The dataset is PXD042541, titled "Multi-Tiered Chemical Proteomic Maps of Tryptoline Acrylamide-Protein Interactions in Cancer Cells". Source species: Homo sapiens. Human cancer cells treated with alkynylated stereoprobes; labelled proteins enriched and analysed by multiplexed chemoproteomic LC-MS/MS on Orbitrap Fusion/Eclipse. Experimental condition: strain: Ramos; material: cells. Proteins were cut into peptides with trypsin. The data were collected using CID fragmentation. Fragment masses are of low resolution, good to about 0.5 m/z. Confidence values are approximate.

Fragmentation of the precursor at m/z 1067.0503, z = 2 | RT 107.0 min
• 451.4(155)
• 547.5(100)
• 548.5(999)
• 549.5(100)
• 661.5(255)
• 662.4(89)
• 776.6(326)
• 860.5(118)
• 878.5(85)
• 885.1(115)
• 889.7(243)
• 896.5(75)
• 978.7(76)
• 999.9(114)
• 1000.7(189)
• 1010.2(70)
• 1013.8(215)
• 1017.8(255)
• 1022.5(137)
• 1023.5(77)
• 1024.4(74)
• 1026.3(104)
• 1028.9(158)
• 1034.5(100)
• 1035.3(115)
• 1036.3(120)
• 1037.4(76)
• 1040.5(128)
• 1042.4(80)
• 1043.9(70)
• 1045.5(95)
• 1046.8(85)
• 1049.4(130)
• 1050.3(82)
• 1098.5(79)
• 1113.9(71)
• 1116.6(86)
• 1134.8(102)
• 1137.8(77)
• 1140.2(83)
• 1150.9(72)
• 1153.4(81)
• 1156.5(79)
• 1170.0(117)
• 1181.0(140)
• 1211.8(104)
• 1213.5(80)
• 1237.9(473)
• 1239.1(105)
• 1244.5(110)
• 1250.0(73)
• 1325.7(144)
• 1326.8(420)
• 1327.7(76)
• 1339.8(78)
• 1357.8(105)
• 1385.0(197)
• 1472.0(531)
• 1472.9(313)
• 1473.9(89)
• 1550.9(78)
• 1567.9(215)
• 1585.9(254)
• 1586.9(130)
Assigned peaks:
- 451.4: y1 +K[TMTpro]
- 548.5: y2 +P
- 661.5: y3 +L
- 776.6: y4 +D
- 889.7: y5 +L
- 1017.8: y6 +Q
- 1181.0: y7 +Y
- 1237.9: y8 +G
- 1385.0: y9 +F
- 1472.0: y10 +S
- 896.5: b8
- 1116.6: b10 +GY
- 1244.5: b11 +Q
- 1357.8: b12 +L
- 1585.9: b14 +DL
- 1000.7: y6-NH3
- 878.5: b8-H2O
- 1098.5: b10-H2O
- 1339.8: b12-H2O
- 1567.9: b14-H2O
- 549.5: y2 M+1
- 1239.1: y8 M+1
- 1472.9: y10 M+1
- 1586.9: b14 M+1
Top candidate: MQDTSVSFGYQLDLPK[TMTpro]
Conf.: confident
Other contenders: none
PTMs: a TMTpro tag on K16
Elemental formula: C89[13C]7H150N20[15N]2O30S
Precursor mass error: +3.6 ppm
Intensity explained: 56%
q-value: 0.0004
Organism: Homo sapiens
Precursor neutral mass: 2132.086 Da